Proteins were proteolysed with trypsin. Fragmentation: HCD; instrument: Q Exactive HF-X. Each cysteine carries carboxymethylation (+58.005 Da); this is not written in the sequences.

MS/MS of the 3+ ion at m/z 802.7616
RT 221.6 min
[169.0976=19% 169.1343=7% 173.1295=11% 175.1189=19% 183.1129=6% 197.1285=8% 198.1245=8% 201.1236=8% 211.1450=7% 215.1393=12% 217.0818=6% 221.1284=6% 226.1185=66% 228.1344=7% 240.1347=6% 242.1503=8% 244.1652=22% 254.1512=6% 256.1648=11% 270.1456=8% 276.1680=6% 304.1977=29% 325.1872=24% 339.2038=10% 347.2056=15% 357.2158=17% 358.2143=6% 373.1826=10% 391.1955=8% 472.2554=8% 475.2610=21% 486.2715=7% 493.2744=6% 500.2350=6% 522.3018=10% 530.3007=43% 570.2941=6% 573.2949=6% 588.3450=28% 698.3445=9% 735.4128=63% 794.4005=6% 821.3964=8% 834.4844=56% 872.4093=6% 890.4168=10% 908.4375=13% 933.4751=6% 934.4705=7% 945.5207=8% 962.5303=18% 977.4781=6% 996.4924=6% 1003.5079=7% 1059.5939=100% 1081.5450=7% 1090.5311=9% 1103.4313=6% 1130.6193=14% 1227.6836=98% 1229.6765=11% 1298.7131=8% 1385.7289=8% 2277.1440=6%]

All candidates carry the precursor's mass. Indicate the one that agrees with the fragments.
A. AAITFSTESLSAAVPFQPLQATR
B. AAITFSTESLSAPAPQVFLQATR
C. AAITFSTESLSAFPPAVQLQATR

Candidate B, AAITFSTESLSAPAPQVFLQATR. How many b and y ions does each candidate match? 12 for A, 18 for B and 12 for C.

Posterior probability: 99%
Assigned peaks: 175.12 -> y_1, 276.17 -> y_2, 347.21 -> y_3, 475.26 -> y_4, 588.35 -> y_5, 735.41 -> y_6, 834.48 -> y_7, 962.53 -> y_8, 1059.59 -> y_9, 530.30 -> y_9^2+, 1130.62 -> y_10, 1227.68 -> y_11, 1298.71 -> y_12, 1385.73 -> y_13, 256.16 -> b_3, 357.22 -> b_4, 821.40 -> b_8, 908.44 -> b_9, 945.52 -> y_8-NH3, 339.20 -> b_4-H2O, 486.27 -> b_5-H2O, 573.29 -> b_6-H2O, 890.42 -> b_9-H2O, 1003.51 -> b_10-H2O, 1090.53 -> b_11-H2O, 169.10 -> int AP, 173.13 -> int SL-CO, 183.11 -> int SL-H2O, 197.13 -> int IT-H2O, 198.12 -> int PQ-CO, 201.12 -> int SL, 215.14 -> int IT, 217.08 -> int ES, 226.12 -> int PQ, 228.13 -> int QV, 240.13 -> int APA, 242.15 -> int LQ, 325.19 -> int PQV, 472.26 -> int PQVF, 493.27 -> int PAPQV